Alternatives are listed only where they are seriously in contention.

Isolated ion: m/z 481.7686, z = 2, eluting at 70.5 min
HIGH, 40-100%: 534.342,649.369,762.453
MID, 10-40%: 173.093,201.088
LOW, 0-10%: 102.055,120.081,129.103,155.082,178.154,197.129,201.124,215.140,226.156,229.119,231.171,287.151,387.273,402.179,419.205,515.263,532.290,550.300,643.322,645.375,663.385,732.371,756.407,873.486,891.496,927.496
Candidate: AEIDFRLV - 99%
Chemical formula: C44H71N11O13 | Theoretical neutral mass: 961.5233 Da | Precursor error: -0.7 ppm | Share of listed intensity explained: 91% | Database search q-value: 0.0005 | Residues whose order the peaks leave open: L7-V8
Peaks accounted for:
mz,ion
231.17,y2
387.27,y3
534.34,y4
649.37,y5
762.45,y6
891.50,y7
201.09,b2
732.37,b6
873.49,y7-H2O
173.09,a2
201.12,ID-CO internal
229.12,ID internal
419.21,DFR internal
532.29,IDFR internal
102.06,imm. E
120.08,imm. F

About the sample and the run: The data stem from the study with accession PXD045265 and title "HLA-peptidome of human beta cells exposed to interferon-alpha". Taxonomy: Homo sapiens. Sample details: strain: ECN90 beta-cell line; material: pancreatic beta cells; treatment: interferon-alpha; fraction: odd HPLC fractions pool. Sample preparation did not include digestion with a protease. The mass spectrometer used for acquisition was Q Exactive HF.